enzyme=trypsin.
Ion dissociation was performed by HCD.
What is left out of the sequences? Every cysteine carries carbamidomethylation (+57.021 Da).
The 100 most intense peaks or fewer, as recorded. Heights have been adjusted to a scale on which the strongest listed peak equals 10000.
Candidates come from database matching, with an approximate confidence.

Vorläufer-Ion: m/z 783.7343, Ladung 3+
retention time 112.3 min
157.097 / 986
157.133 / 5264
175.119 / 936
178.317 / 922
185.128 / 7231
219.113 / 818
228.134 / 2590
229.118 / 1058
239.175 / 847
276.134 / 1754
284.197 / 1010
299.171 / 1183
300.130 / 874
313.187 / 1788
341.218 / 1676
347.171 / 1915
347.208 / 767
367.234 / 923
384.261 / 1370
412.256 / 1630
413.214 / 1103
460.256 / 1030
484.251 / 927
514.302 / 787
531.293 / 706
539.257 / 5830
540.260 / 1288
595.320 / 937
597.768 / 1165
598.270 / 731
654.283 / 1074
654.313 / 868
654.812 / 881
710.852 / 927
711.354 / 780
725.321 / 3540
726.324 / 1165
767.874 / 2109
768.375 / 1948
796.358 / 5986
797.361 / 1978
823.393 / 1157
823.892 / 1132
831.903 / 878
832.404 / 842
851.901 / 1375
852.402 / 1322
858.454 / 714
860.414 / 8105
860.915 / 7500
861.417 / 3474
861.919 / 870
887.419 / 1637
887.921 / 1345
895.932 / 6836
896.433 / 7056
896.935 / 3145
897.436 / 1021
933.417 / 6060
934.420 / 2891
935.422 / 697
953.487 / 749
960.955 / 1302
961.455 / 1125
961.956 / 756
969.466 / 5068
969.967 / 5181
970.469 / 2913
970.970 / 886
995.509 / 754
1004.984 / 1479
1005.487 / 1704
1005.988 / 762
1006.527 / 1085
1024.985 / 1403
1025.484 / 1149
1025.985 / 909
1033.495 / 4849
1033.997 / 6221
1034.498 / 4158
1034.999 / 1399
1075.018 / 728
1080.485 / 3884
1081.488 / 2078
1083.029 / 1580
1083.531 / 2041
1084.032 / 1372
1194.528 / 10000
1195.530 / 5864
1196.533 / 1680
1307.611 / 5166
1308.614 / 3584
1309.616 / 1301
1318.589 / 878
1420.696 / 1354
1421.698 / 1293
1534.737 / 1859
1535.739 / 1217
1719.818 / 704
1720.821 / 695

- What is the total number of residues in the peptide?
  The peptide is 23 residues long.

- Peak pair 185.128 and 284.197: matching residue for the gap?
  Gap 99.069: valine (V), residue mass 99.068.

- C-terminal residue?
  Arginine (R).

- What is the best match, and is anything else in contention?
  ALVGAFAGQNLINFHAADGSGYR - 90%

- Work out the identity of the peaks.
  [(157.097, "VG internal"), (157.133, "a_2+"), (175.119, "y_1+"), (185.128, "b_2+"), (219.113, "AF internal"), (228.134, "NL internal"), (276.134, "GAF internal"), (284.197, "b_3+"), (300.130, "GQN internal"), (341.218, "b_4+"), (347.171, "GAFA internal"), (384.261, "a_5+"), (412.256, "b_5+"), (413.214, "GQNL internal"), (539.257, "y_5+"), (540.260, "y_5+ iso1"), (597.768, "y_11++"), (598.270, "y_11++ iso1"), (654.283, "y_6+"), (654.313, "y_12++"), (654.812, "y_12++ iso1"), (710.852, "y_13++"), (711.354, "y_13++ iso1"), (725.321, "y_7+"), (726.324, "y_7+ iso1"), (767.874, "y_14++"), (768.375, "y_14++ iso1"), (796.358, "y_8+"), (797.361, "y_8+ iso1"), (823.393, "y_15-NH3++"), (823.892, "y_15-NH3++ iso1"), (831.903, "y_15++"), (832.404, "y_15++ iso1"), (851.901, "y_16-NH3++"), (852.402, "y_16-NH3++ iso1"), (860.414, "y_16++"), (860.915, "y_16++ iso1"), (861.417, "y_16++ iso2"), (861.919, "y_16++ iso3"), (887.419, "y_17-NH3++"), (887.921, "y_17-NH3++ iso1"), (895.932, "y_17++"), (896.433, "y_17++ iso1"), (896.935, "y_17++ iso2"), (897.436, "y_17++ iso3"), (933.417, "y_9+"), (934.420, "y_9+ iso1"), (935.422, "y_9+ iso2"), (960.955, "y_18-NH3++"), (961.455, "y_18-NH3++ iso1"), (961.956, "y_18-NH3++ iso2"), (969.466, "y_18++"), (969.967, "y_18++ iso1"), (970.469, "y_18++ iso2"), (970.970, "y_18++ iso3"), (1004.984, "y_19++"), (1005.487, "y_19++ iso1"), (1005.988, "y_19++ iso2"), (1024.985, "y_20-NH3++"), (1025.484, "y_20-NH3++ iso1"), (1025.985, "y_20-NH3++ iso2"), (1033.495, "y_20++"), (1033.997, "y_20++ iso1"), (1034.498, "y_20++ iso2"), (1034.999, "y_20++ iso3"), (1080.485, "y_10+"), (1081.488, "y_10+ iso1"), (1083.029, "y_21++"), (1083.531, "y_21++ iso1"), (1084.032, "y_21++ iso2"), (1194.528, "y_11+"), (1195.530, "y_11+ iso1"), (1196.533, "y_11+ iso2"), (1307.611, "y_12+"), (1308.614, "y_12+ iso1"), (1309.616, "y_12+ iso2"), (1420.696, "y_13+"), (1421.698, "y_13+ iso1"), (1534.737, "y_14+"), (1535.739, "y_14+ iso1"), (1719.818, "y_16+"), (1720.821, "y_16+ iso1")]